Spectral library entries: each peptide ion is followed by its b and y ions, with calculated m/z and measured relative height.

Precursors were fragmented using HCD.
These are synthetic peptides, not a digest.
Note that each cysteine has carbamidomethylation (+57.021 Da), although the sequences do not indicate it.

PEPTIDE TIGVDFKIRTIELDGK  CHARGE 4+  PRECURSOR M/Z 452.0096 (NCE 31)
530.966, 1.00 <y14^3>
717.901, 0.87 <y12^2>
204.134, 0.78 <y2>
660.388, 0.41 <y11^2>
522.806, 0.32 <y9^2>
795.946, 0.29 <y14^2>
215.139, 0.25 <b2>
586.854, 0.25 <y10^2>
478.937, 0.18 <y12^3>
440.594, 0.16 <y11^3>
566.330, 0.15 <b10^2>
147.113, 0.10 <y1>
319.161, 0.09 <y3>
432.245, 0.09 <y4>
622.872, 0.09 <b11^2>
511.959, 0.08 <y13^3>
561.288, 0.08 <y5>
874.503, 0.08 <b8>
674.372, 0.07 <y6>

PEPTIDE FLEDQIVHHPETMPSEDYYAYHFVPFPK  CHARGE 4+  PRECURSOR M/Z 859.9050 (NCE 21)
244.166, 1.00 <y2>
261.160, 0.50 <b2>
983.778, 0.50 <b24^3>
1003.452, 0.50 <b17^2>

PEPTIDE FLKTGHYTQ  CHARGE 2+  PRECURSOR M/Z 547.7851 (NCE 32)
834.410, 1.00 <y7>
706.315, 0.50 <y6>
147.076, 0.47 <y1>
248.124, 0.46 <y2>
684.383, 0.37 <b6>
424.227, 0.24 <b7^2>
948.494, 0.24 <b8>
417.709, 0.21 <y7^2>
261.160, 0.20 <b2>
474.251, 0.19 <y8^2>
847.446, 0.19 <b7>

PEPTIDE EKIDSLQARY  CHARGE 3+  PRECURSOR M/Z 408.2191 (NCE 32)
537.278, 1.00 <y4>
409.219, 0.65 <y3>
852.421, 0.52 <y7>
737.394, 0.26 <y6>
182.081, 0.25 <y1>
650.362, 0.15 <y5>
338.182, 0.14 <y2>
573.288, 0.13 <b5>
486.256, 0.06 <b4>
258.145, 0.03 <b2>

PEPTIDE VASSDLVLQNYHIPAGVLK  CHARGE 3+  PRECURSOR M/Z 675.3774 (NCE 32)
584.377, 1.00 <y6>
171.113, 0.62 <b2>
676.888, 0.41 <y12^2>
726.422, 0.30 <y13^2>
927.510, 0.23 <y17^2>
260.197, 0.21 <y2>
697.461, 0.17 <y7>
147.113, 0.15 <y1>
834.520, 0.15 <y8>
782.964, 0.14 <y14^2>
1111.626, 0.14 <y10>
1352.769, 0.14 <y12>
258.145, 0.11 <b3>
840.478, 0.11 <y15^2>
769.404, 0.10 <b14^2>
620.346, 0.09 <y11^2>
883.994, 0.09 <y16^2>
997.583, 0.09 <y9>
1239.684, 0.09 <y11>
963.028, 0.08 <y18^2>
573.288, 0.07 <b6>
416.287, 0.06 <y4>
556.317, 0.06 <y10^2>
460.204, 0.04 <b5>
359.265, 0.03 <y3>
487.324, 0.03 <y5>
1451.837, 0.03 <y13>
417.763, 0.02 <y8^2>
499.295, 0.02 <y9^2>
244.166, 0.01 <y5^2>
672.356, 0.01 <b7>

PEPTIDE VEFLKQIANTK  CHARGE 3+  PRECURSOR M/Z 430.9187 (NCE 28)
531.819, 1.00 <y9^2>
596.340, 0.90 <y10^2>
674.383, 0.49 <y6>
229.118, 0.46 <b2>
802.478, 0.46 <y7>
401.743, 0.43 <y7^2>
433.241, 0.40 <y4>
546.325, 0.34 <y5>
147.113, 0.29 <y1>
458.285, 0.24 <y8^2>
362.203, 0.16 <y3>
248.160, 0.15 <y2>
915.562, 0.12 <y8>
376.187, 0.08 <b3>
745.424, 0.06 <b6>
617.366, 0.04 <b5>
489.271, 0.03 <b4>

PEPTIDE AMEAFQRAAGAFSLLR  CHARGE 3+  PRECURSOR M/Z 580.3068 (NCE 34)
768.918, 1.00 <y14^2>
704.396, 0.52 <y13^2>
668.878, 0.30 <y12^2>
203.085, 0.13 <b2>
763.446, 0.11 <y7>
595.344, 0.09 <y11^2>
834.438, 0.09 <y15^2>
175.119, 0.08 <y1>
488.319, 0.07 <y4>
635.388, 0.07 <y5>
332.127, 0.06 <b3>
531.314, 0.05 <y10^2>
905.520, 0.04 <y9>
706.425, 0.03 <y6>
401.287, 0.02 <y3>
288.203, 0.01 <y2>
403.165, 0.01 <b4>

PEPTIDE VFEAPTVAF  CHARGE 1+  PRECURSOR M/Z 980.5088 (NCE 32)
247.144, 1.00 <b2>
376.187, 0.89 <b3>
534.292, 0.79 <y5>
447.224, 0.54 <b4>
237.123, 0.21 <y2>
645.324, 0.14 <b6>
336.192, 0.13 <y3>
166.086, 0.09 <y1>
605.329, 0.08 <y6>
744.393, 0.07 <b7>
544.277, 0.05 <b5>
437.239, 0.04 <y4>
815.430, 0.02 <b8>

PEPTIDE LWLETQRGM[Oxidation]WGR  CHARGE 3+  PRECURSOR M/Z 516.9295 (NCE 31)
625.309, 1.00 <y10^2>
568.767, 0.25 <y9^2>
718.349, 0.23 <y11^2>
300.171, 0.21 <b2>
504.246, 0.10 <y8^2>
175.119, 0.02 <y1>
453.722, 0.02 <y7^2>

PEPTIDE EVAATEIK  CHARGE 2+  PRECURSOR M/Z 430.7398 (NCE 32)
632.361, 1.00 <y6>
490.287, 0.71 <y4>
561.324, 0.62 <y5>
260.197, 0.56 <y2>
147.113, 0.28 <y1>
229.118, 0.11 <b2>
389.239, 0.11 <y3>
731.430, 0.02 <y7>

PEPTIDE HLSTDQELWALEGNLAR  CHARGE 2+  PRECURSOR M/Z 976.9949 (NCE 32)
251.150, 1.00 <b2>
1702.839, 0.64 <y15>
843.468, 0.32 <y8>
1029.548, 0.32 <y9>
530.305, 0.25 <y5>
1399.733, 0.24 <y12>
1142.632, 0.20 <y10>
554.257, 0.15 <b5>
772.431, 0.15 <y7>
1271.674, 0.14 <y11>
659.347, 0.13 <y6>
1615.807, 0.13 <y14>
811.358, 0.12 <b7>
924.442, 0.11 <b8>
175.119, 0.10 <y1>
338.182, 0.10 <b3>
1514.760, 0.10 <y13>
1815.924, 0.10 <y16>
682.315, 0.06 <b6>
1181.559, 0.06 <b10>
1110.521, 0.04 <b9>
246.156, 0.03 <y2>
359.240, 0.02 <y3>
439.230, 0.02 <b4>
473.283, 0.02 <y4>
1294.643, 0.02 <b11>
1423.685, 0.02 <b12>